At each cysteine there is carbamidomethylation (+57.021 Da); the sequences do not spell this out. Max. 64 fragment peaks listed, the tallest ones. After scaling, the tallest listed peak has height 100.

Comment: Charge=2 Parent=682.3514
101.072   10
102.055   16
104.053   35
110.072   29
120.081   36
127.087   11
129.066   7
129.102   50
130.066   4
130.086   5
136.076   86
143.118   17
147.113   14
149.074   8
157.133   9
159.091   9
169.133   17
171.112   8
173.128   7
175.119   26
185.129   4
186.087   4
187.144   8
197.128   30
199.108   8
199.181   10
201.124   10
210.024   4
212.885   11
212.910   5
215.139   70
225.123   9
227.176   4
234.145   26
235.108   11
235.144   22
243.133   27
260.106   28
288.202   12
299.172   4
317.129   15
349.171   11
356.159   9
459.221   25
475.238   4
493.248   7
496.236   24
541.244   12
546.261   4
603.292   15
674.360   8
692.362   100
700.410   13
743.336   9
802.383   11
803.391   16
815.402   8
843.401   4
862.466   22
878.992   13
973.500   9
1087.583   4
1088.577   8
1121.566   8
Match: EIMQGIPVFDSK
Estimated confidence: confident
Modifications: none; Theoretical neutral mass: 1362.6853 Da; Mass error: +2.1 ppm; Explained intensity: 59%; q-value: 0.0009; Protein match: Sideroflexin-1 (DPMN_168174, A0A9D4IVP2); Residues: 29-40; Taxon: Dreissena polymorpha; Order not shown by the fragments: E1-I2, M3-Q4, G5-I6, P7-V8
Fragment ions: 101.07: Imm-Q, 102.06: a1, 104.05: Imm-M, 120.08: Imm-F, 129.10: y1-H2O, 130.09: y1-NH3, 143.12: internal-GI-CO, 147.11: y1, 169.13: internal-PV-CO, 171.11: internal-GI, 186.09: internal-QG, 197.13: internal-PV, 215.14: a2, 225.12: b2-H2O, 234.15: y2, 243.13: b2, 260.11: internal-MQ, 299.17: internal-QGI, 317.13: internal-MQG, 349.17: y3, 459.22: internal-PVFD, 496.24: y4, 541.24: b5-H2O, 692.36: y6, 862.47: y8, 973.50: y9-NH3, 1121.57: y10

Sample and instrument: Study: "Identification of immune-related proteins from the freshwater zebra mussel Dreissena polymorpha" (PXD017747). Biological source: Dreissena polymorpha. The proteins were cleaved with trypsin. Instrument used: Q Exactive HF.